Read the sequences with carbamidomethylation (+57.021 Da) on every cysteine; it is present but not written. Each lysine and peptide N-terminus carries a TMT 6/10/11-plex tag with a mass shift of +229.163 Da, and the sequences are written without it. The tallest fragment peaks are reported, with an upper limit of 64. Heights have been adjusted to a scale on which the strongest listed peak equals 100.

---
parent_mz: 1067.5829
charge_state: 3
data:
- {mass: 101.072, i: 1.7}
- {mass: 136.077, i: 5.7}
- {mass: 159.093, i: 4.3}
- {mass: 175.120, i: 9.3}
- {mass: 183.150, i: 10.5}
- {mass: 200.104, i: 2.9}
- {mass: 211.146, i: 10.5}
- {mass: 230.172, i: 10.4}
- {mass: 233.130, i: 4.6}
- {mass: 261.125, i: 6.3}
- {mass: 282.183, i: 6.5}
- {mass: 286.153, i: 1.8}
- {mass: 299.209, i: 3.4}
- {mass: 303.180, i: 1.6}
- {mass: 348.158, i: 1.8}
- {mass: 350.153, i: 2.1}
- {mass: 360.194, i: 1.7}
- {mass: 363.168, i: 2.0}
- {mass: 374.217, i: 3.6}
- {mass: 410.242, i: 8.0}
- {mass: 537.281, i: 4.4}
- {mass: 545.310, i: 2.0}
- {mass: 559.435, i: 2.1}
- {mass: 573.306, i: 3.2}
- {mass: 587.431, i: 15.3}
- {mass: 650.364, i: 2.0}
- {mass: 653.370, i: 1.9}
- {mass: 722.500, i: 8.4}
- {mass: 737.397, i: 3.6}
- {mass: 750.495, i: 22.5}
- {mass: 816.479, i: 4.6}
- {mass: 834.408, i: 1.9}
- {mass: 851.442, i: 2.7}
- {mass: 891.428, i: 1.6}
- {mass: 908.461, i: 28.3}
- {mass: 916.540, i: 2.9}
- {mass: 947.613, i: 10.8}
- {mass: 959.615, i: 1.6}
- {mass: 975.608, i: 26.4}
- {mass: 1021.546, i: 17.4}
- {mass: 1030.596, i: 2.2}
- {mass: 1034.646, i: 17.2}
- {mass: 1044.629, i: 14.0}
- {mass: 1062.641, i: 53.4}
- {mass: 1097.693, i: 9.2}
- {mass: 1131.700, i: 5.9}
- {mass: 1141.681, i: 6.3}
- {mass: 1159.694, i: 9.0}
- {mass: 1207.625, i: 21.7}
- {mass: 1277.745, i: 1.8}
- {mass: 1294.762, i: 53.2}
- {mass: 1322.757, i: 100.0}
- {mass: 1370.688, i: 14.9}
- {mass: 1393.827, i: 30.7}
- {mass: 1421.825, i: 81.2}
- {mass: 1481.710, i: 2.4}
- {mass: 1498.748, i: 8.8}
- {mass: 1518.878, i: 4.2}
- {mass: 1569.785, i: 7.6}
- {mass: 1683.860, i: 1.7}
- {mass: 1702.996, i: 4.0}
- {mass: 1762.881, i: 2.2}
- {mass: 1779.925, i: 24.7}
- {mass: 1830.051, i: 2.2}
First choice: KYPQSPYVPLAQYWLGNSLYAQR
Reliability: 99%
Competing matches: none close
Mods: only the fixed ones | Calculated monoisotopic mass: 3199.7224 Da | Error: +1.4 ppm | Intensity explained: 96% | Backbone bonds with an ion: 21 of 22 | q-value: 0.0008 | Protein's organism: Cupriavidus necator
Fragment assignments:
- Q immonium, 101.072
- Y immonium, 136.077
- W immonium, 159.093
- y1, 175.120
- int(PL-CO), 183.150
- int(AQ), 200.104
- int(PL), 211.146
- tag ion, 230.172
- int(YP-CO), 233.130
- int(YP), 261.125
- int(PLA), 282.183
- y2-NH3, 286.153
- y2, 303.180
- int(SPY), 348.158
- int(YW), 350.153
- y6-H2O++, 360.194
- int(AQY), 363.168
- y3, 374.217
- int(PLAQ), 410.242
- y4, 537.281
- a1, 559.435
- int(PLAQY), 573.306
- b1, 587.431
- y5, 650.364
- b7-NH3++, 653.370
- a2, 722.500
- y6, 737.397
- b2, 750.495
- b10++, 816.479
- y7-NH3, 834.408
- y7, 851.442
- y8-NH3, 891.428
- y8, 908.461
- a4, 947.613
- b4, 975.608
- y9, 1021.546
- a5, 1034.646
- b5-H2O, 1044.629
- b5, 1062.641
- a6, 1131.700
- b6-H2O, 1141.681
- b6, 1159.694
- y10, 1207.625
- a7, 1294.762
- b7, 1322.757
- y11, 1370.688
- a8, 1393.827
- b8, 1421.825
- y12, 1498.748
- b9, 1518.878
- y13, 1569.785
- b11, 1702.996
- y15, 1779.925

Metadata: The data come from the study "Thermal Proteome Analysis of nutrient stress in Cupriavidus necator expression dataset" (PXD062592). The sample analysed here came from Cupriavidus necator H16. Sample details: strain: H16; material: cells. Proteins were subjected to digestion with trypsin. The data come from Q Exactive. Fragment m/z values are singly charged equivalents where a charge could be assigned, and as recorded otherwise.